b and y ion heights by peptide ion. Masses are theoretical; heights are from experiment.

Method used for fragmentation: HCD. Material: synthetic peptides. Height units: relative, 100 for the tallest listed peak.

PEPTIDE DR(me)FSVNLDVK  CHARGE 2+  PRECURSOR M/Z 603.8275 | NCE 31
147.113 <28%> "y1", 246.181 <44%> "y2", 361.208 <6%> "y3", 367.185 <4%> "b6^2+",
423.727 <3%> "b7^2+", 474.292 <2%> "y4", 481.241 <3%> "b8^2+", 520.251 <3%> "b4",
546.314 <18%> "y9^2+", 619.320 <8%> "b5", 733.363 <17%> "b6", 846.447 <13%> "b7",
921.504 <3%> "y8", 961.474 <100%> "b8", 1060.542 <17%> "b9"

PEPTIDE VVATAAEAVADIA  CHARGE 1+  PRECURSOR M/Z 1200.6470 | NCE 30
199.144 <7%> "b2", 270.181 <7%> "b3", 371.229 <11%> "b4", 442.266 <18%> "b5",
513.303 <29%> "b6", 642.346 <56%> "b7", 713.383 <100%> "b8", 812.451 <34%> "b9"

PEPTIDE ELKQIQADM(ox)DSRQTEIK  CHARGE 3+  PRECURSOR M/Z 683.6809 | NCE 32
147.113 <89%> "y1", 243.134 <11%> "b2", 260.197 <100%> "y2", 371.229 <16%> "b3",
389.239 <5%> "y3", 431.243 <77%> "y7^2+", 490.287 <5%> "y4", 499.287 <30%> "b4",
562.274 <25%> "y9^2+", 612.372 <9%> "b5", 619.788 <9%> "y10^2+", 655.306 <27%> "y11^2+",
716.348 <5%> "b12^2+", 719.336 <59%> "y12^2+", 775.878 <95%> "y13^2+", 830.902 <30%> "b14^2+",
839.907 <82%> "y14^2+", 861.479 <16%> "y7", 895.423 <20%> "b15^2+", 903.954 <34%> "y15^2+",
926.494 <2%> "b8", 951.965 <5%> "b16^2+", 960.496 <5%> "y16^2+", 976.506 <5%> "y8",
1123.541 <7%> "y9", 1188.557 <5%> "b10", 1238.568 <2%> "y10", 1309.605 <7%> "y11",
1437.664 <2%> "y12"

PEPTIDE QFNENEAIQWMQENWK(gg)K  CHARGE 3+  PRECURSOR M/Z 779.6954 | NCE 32
147.113 <44%> "y1", 276.134 <13%> "b2", 389.251 <59%> "y2", 575.330 <34%> "y3",
689.373 <54%> "y4", 762.305 <34%> "b6", 818.416 <69%> "y5", 833.342 <50%> "b7",
946.474 <90%> "y6", 1074.485 <28%> "b9", 1077.515 <100%> "y7", 1263.594 <91%> "y8",
1391.652 <26%> "y9"

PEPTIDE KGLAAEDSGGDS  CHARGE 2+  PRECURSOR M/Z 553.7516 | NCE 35
106.050 <100%> "y1", 186.124 <4%> "b2", 221.077 <81%> "y2", 278.098 <6%> "y3",
299.208 <19%> "b3", 335.120 <12%> "y4", 370.245 <48%> "b4", 386.695 <5%> "b8^2+",
422.152 <6%> "y5", 441.282 <47%> "b5", 443.717 <6%> "b10^2+", 501.230 <9%> "b11^2+",
537.179 <6%> "y6", 570.325 <38%> "b6", 685.352 <53%> "b7", 772.384 <41%> "b8",
829.405 <44%> "b9", 886.427 <82%> "b10", 1001.453 <87%> "b11"

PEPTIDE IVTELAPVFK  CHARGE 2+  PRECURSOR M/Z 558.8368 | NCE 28
147.113 <3%> "y1", 213.160 <55%> "b2", 294.181 <5%> "y2", 314.207 <7%> "b3",
443.250 <5%> "b4", 452.761 <15%> "y8^2+", 490.302 <26%> "y4", 502.295 <2%> "y9^2+",
556.334 <2%> "b5", 561.340 <21%> "y5", 674.424 <29%> "y6", 803.466 <15%> "y7",
904.514 <100%> "y8", 1003.582 <7%> "y9"

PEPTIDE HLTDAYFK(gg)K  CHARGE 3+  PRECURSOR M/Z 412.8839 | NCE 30
147.113 <13%> "y1", 251.150 <57%> "b2", 268.663 <1%> "y3^2+", 350.195 <2%> "y4^2+",
352.198 <8%> "b3", 389.251 <34%> "y2", 467.225 <64%> "b4", 536.319 <56%> "y3",
538.262 <100%> "b5", 699.382 <11%> "y4", 701.325 <19%> "b6", 770.420 <2%> "y5",
848.394 <4%> "b7"

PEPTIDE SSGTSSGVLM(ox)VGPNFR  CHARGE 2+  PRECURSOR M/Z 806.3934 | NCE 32
175.071 <12%> "b2", 175.119 <9%> "y1", 232.093 <7%> "b3", 322.187 <7%> "y2",
333.140 <12%> "b4", 420.173 <3%> "b5", 436.230 <1%> "y3", 475.250 <3%> "y8^2+",
533.283 <33%> "y4", 564.226 <3%> "b7", 590.305 <100%> "y5", 663.294 <6%> "b8",
689.373 <48%> "y6", 776.378 <3%> "b9", 836.408 <36%> "y7", 923.414 <2%> "b10",
949.492 <60%> "y8", 1048.561 <10%> "y9", 1105.582 <31%> "y10", 1192.614 <25%> "y11",
1279.646 <18%> "y12", 1437.715 <2%> "y14"

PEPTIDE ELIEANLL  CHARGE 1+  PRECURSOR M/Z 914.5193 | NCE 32
243.134 <100%> "b2", 356.218 <34%> "b3", 485.261 <16%> "b4", 670.341 <18%> "b6",
783.425 <21%> "b7"

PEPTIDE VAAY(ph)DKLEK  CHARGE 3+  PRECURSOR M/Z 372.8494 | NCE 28
147.113 <48%> "y1", 171.113 <20%> "b2", 276.155 <21%> "y2", 389.239 <18%> "y3",
438.199 <32%> "y6^2+", 473.718 <100%> "y7^2+", 509.236 <42%> "y8^2+", 517.334 <19%> "y4",
632.361 <35%> "y5", 875.391 <55%> "y6", 946.428 <17%> "y7"

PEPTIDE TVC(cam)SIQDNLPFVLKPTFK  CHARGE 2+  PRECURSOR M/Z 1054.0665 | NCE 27
147.113 <5%> "y1", 201.123 <11%> "b2", 294.181 <9%> "y2", 361.154 <23%> "b3",
448.186 <14%> "b4", 492.282 <100%> "y4", 561.270 <5%> "b5", 620.377 <36%> "y5",
689.329 <6%> "b6", 733.461 <24%> "y6", 773.935 <4%> "y13^2+", 804.356 <9%> "b7",
830.477 <8%> "y14^2+", 832.529 <7%> "y7", 873.993 <7%> "y15^2+", 918.399 <8%> "b8",
954.008 <50%> "y16^2+", 979.598 <3%> "y8", 1031.483 <37%> "b9", 1076.650 <92%> "y9",
1189.734 <15%> "y10", 1275.604 <4%> "b11", 1303.777 <21%> "y11", 1374.672 <3%> "b12",
1418.804 <29%> "y12", 1487.756 <6%> "b13", 1546.863 <32%> "y13", 1615.851 <4%> "b14",
1659.947 <6%> "y14", 1746.979 <9%> "y15"

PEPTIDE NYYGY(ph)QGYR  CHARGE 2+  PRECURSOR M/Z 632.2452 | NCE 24
175.119 <2%> "y1", 278.114 <29%> "b2", 338.182 <2%> "y2", 395.204 <4%> "y3",
441.177 <18%> "b3", 493.692 <28%> "y7^2+", 498.198 <1%> "b4", 523.262 <6%> "y4",
575.224 <12%> "y8^2+", 766.292 <7%> "y5", 823.313 <65%> "y6", 986.377 <100%> "y7"